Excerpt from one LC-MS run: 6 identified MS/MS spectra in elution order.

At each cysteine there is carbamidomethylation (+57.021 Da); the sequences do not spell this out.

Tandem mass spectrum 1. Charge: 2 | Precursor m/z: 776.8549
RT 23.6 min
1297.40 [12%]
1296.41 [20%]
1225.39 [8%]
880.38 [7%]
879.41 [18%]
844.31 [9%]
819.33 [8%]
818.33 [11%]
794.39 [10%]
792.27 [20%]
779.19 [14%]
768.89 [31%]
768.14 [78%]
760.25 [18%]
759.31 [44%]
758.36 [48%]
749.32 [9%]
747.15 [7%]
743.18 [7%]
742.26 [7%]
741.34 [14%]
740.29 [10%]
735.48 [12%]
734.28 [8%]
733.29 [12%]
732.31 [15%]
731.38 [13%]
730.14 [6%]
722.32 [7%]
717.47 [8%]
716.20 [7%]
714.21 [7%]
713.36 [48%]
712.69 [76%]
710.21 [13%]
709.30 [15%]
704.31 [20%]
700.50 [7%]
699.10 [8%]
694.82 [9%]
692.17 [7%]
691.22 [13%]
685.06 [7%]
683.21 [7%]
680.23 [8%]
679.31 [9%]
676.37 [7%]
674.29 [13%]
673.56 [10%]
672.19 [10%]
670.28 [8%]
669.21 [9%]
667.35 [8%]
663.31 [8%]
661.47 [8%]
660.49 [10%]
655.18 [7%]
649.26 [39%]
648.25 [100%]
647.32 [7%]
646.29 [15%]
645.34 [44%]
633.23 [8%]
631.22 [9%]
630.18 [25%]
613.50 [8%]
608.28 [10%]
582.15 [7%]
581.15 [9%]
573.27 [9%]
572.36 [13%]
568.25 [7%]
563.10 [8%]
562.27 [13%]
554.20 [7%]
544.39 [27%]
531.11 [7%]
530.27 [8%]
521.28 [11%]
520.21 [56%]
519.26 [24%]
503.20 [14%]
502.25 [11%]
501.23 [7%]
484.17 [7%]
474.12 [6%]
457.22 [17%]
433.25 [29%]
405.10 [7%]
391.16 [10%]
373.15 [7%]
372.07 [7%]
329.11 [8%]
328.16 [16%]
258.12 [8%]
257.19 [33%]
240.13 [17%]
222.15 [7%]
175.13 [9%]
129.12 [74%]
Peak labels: y1 at 175.13, b2-NH3 at 240.13, b2 at 257.19, b3 at 328.16, y5 at 433.25, b4 at 457.22, y10++ at 520.21, y6 at 562.27, b6 at 674.29, y7 at 691.22, y7 isotope at 692.17, y14++ at 712.69, parent-H2O++ at 768.14, y8 at 792.27, b8-H2O at 844.31, y9 at 879.41, y9 isotope at 880.38, y12 at 1225.39, y13 at 1296.41, y13 isotope at 1297.40
Peptide call: KKAEGCSTEEGSGGR, probability 99%
Mods: only the fixed ones
Taxon: Mus musculus

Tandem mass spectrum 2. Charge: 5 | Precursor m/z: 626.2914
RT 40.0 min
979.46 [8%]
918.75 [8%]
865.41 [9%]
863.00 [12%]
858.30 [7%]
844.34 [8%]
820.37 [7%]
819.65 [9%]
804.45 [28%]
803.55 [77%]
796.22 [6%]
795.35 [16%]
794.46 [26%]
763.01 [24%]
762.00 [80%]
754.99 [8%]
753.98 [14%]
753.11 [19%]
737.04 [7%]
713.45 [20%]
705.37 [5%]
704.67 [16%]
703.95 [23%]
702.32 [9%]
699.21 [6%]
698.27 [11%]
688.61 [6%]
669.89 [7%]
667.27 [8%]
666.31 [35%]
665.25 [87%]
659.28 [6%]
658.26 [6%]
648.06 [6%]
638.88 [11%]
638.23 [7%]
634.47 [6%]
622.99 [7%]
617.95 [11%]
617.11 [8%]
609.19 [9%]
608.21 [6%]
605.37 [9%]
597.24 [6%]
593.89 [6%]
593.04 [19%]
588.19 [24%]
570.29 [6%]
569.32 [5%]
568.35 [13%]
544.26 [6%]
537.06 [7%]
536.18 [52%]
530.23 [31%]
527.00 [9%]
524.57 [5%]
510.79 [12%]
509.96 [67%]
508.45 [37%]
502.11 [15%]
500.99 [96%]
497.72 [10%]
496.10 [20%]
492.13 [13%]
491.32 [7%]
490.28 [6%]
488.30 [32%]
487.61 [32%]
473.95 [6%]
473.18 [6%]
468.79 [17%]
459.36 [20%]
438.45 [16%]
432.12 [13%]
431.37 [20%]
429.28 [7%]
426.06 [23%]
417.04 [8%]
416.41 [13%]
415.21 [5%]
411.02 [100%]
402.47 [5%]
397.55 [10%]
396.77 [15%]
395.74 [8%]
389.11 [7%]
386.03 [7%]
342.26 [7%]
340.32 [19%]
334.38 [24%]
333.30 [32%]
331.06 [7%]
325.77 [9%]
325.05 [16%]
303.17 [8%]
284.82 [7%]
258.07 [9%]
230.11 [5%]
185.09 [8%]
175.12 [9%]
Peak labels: y1 at 175.12, y2 at 303.17, b7++ at 411.02, y3 at 431.37, b8++ at 459.36, y13+++ at 508.45, b9++ at 509.96, b14+++ at 536.18, y4 at 568.35, y4 isotope at 569.32, y10++ at 605.37, y5 at 665.25, y5 isotope at 666.31, y12++ at 713.45, y13++ at 762.00, y6 at 794.46, y6 isotope at 795.35, b14++ at 803.55, y14++ at 819.65, b7 at 820.37, y15++ at 863.00, y7 at 865.41, y8 at 979.46
Peptide call: RRPTTAHPTPCQSDPSETENAEPHQQR, probability 99%
Mods: only the fixed ones
Taxon: Mus musculus

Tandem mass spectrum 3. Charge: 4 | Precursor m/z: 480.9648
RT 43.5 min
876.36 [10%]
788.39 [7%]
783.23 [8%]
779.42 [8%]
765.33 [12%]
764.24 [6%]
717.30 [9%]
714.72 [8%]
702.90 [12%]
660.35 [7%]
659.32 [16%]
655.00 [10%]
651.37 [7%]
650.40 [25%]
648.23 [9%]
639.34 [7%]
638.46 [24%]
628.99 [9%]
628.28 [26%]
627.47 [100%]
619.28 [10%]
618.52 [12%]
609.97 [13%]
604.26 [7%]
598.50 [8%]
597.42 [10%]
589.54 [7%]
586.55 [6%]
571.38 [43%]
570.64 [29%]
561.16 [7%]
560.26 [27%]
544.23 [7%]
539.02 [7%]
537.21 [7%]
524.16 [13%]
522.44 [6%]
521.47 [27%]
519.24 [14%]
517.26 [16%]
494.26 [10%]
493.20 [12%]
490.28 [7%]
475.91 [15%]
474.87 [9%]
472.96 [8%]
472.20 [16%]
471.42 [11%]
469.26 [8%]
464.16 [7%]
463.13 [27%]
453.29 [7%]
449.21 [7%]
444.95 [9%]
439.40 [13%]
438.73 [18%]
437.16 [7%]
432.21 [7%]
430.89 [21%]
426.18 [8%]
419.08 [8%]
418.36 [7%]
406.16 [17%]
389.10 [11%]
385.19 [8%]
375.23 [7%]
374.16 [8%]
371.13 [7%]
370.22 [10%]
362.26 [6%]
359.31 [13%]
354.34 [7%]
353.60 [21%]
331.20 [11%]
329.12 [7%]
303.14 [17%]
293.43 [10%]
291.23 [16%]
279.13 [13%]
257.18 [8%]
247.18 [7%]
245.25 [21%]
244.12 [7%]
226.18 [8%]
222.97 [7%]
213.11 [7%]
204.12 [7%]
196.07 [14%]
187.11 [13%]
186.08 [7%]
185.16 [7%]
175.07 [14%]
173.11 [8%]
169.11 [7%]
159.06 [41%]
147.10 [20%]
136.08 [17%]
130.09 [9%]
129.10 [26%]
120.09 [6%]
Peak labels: imm(F) at 120.09, y1 at 147.10, y2-NH3 at 187.11, y2 at 204.12, b3 at 257.18, y3 at 291.23, b4 at 370.22, y4 at 406.16, y5 at 493.20, b5 at 517.26, y6-H2O at 604.26, b12++ at 650.40, y13++ at 702.90
Peptide call: AGKLFPACHDSDESDSGK, probability 99%
Mods: only the fixed ones
Taxon: Mus musculus

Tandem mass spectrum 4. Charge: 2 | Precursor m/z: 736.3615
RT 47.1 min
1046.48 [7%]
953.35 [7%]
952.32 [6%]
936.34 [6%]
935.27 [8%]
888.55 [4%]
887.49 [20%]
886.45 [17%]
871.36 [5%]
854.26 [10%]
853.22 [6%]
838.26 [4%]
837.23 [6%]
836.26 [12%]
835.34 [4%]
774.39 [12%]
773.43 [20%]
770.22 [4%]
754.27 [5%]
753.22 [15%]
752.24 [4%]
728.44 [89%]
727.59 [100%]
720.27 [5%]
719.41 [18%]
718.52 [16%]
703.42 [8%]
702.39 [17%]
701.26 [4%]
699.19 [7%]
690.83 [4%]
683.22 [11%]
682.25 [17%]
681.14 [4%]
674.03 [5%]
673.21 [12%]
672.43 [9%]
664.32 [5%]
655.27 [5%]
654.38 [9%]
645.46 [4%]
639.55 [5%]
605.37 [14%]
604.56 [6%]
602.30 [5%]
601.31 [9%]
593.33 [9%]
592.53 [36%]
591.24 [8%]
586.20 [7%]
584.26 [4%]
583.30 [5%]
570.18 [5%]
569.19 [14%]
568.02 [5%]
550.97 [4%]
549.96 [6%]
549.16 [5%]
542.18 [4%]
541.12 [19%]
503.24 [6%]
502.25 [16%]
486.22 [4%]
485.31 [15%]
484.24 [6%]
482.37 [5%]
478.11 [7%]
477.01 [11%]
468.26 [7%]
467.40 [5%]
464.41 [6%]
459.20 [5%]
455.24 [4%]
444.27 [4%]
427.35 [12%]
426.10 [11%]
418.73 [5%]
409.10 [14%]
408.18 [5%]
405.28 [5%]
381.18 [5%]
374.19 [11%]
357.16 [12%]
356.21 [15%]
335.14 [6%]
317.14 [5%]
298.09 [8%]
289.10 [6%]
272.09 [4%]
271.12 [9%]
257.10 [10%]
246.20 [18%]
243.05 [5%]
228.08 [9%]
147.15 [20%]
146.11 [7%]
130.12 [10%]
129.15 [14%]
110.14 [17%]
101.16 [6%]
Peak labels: imm(H) at 110.14, y1-H2O at 129.15, y1 at 147.15, y2-H2O at 228.08, y2 at 246.20, b2-H2O at 271.12, b2 at 289.10, y3-H2O at 356.21, y3 at 374.19, b3-H2O at 408.18, b3-NH3 at 409.10, b3 at 426.10, y4-H2O at 484.24, y4 at 502.25, y4 isotope at 503.24, b4-NH3 at 569.19, b4-NH3 isotope at 570.18, b4 at 586.20, y10++ at 592.53, y5 at 601.31, y5 isotope at 602.30, y11++ at 672.43, b5-NH3 at 682.25, b5 at 699.19, y6 at 702.39, y6 isotope at 703.42, parent-H2O++ at 727.59, b6-H2O at 752.24, b6-NH3 at 753.22, b6-NH3 isotope at 754.27, b6 at 770.22, y7 at 773.43, y7 isotope at 774.39, b7-NH3 at 854.26, b7 at 871.36, y8 at 886.45, b8-H2O at 952.32, b8-NH3 at 953.35, y9 at 1046.48
Peptide call: QCHCLATVQQVK, probability 99%
Mods: only the fixed ones
Taxon: Mus musculus

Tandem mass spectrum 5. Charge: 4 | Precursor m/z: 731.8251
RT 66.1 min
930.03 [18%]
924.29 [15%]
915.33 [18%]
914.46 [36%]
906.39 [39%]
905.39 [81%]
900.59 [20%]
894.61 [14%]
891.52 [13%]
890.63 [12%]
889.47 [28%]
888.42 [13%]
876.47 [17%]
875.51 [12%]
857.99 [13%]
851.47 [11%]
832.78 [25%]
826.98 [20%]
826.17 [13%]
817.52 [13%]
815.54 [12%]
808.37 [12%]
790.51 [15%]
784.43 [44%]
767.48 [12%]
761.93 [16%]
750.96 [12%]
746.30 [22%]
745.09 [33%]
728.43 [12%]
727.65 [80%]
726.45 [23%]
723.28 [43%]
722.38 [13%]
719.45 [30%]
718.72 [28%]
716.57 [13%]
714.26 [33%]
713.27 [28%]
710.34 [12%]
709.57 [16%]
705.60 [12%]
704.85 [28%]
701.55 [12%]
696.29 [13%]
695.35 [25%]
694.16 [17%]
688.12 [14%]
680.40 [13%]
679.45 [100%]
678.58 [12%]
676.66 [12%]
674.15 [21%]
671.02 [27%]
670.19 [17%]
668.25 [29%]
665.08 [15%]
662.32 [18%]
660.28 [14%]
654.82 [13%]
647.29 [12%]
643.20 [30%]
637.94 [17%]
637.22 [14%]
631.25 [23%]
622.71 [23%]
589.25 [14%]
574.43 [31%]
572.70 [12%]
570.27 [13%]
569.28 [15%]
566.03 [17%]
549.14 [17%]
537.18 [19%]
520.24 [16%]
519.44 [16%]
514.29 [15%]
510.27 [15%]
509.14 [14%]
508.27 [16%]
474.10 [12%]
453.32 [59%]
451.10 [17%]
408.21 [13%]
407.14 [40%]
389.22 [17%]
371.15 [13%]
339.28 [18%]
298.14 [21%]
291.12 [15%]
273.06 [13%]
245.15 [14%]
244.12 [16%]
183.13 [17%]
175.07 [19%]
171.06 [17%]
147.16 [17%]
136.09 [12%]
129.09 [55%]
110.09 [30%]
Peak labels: imm(H) at 110.09, imm(Y) at 136.09, y1 at 175.07, b2 at 298.14, y11+++ or y7++ at 453.32, b4 at 514.29, y9++ at 574.43, b5 at 643.20, y11++ at 679.45, b11++ or y17+++ at 718.72, parent-H2O++++ at 727.65, y12++ at 745.09, b12++ at 784.43, y6 at 808.37, b13++ at 832.78, b14++ at 889.47, y7 at 905.39, y7 isotope at 906.39
Peptide call: HCSEEKEDEEYMPIKNPNQDIYR, probability 99%
Mods: only the fixed ones
Taxon: Mus musculus

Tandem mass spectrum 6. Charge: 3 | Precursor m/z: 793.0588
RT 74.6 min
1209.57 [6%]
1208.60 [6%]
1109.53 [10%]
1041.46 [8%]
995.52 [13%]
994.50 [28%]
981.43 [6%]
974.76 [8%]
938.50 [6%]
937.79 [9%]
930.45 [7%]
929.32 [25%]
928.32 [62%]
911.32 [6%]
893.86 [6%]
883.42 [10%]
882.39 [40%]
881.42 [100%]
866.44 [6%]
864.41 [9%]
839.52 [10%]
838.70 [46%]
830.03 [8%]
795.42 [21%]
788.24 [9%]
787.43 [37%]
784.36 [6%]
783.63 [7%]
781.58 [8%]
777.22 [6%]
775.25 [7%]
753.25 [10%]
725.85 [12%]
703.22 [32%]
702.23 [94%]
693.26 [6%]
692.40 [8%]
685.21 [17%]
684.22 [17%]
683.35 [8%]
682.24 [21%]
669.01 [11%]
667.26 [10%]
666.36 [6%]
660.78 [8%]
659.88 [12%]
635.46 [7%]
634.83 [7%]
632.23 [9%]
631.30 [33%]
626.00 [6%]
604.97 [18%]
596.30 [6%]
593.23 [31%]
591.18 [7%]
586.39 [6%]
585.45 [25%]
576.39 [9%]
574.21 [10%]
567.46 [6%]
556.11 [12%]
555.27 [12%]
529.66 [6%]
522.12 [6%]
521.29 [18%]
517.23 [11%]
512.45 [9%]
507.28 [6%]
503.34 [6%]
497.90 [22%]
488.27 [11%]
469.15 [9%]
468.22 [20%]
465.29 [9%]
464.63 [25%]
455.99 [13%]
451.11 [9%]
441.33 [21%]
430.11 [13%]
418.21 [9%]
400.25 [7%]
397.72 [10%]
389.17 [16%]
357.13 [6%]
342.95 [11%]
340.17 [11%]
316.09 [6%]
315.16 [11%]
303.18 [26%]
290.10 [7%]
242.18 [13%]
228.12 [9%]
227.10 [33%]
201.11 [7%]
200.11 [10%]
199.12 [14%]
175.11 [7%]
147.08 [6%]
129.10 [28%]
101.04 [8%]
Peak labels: a1 or b2++ at 101.04, y1-H2O at 129.10, y1 at 147.08, y2 at 303.18, b3 at 315.16, y6++ or y10-H2O+++ at 397.72, y3 at 418.21, b4 at 430.11, y7++ at 441.33, b9++ at 464.63, y8++ at 497.90, y4 at 517.23, b10++ at 521.29, y9++ at 555.27, b6-H2O at 556.11, b6 at 574.21, b11-H2O++ at 576.39, b11++ at 585.45, y10++ at 604.97, y5 at 631.30, y5 isotope at 632.23, b12++ at 634.83, y11++ at 669.01, b7-H2O at 684.22, b13++ at 692.40, b7 at 702.23, b7 isotope at 703.22, y12++ at 725.85, y14++ at 838.70, y7-NH3 at 864.41, y7 at 881.42, y7 isotope at 882.39, b9-NH3 at 911.32, b9 at 928.32, b9 isotope at 929.32, y8 at 994.50, y8 isotope at 995.52, b10 at 1041.46, y9 at 1109.53, y10 at 1208.60, y10 isotope at 1209.57
Peptide call: KADDGSQPELQVDISYNVDRK, probability 99%
Mods: none
Taxon: Mus musculus

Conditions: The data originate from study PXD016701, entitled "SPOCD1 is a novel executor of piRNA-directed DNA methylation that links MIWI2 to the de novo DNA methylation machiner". This sample is of Mus musculus origin. The peptides come from proteins digested with trypsin. The spectra come from Orbitrap Fusion Lumos, and fragmentation was by HCD. MS2 resolution: low (0.5 m/z tolerance).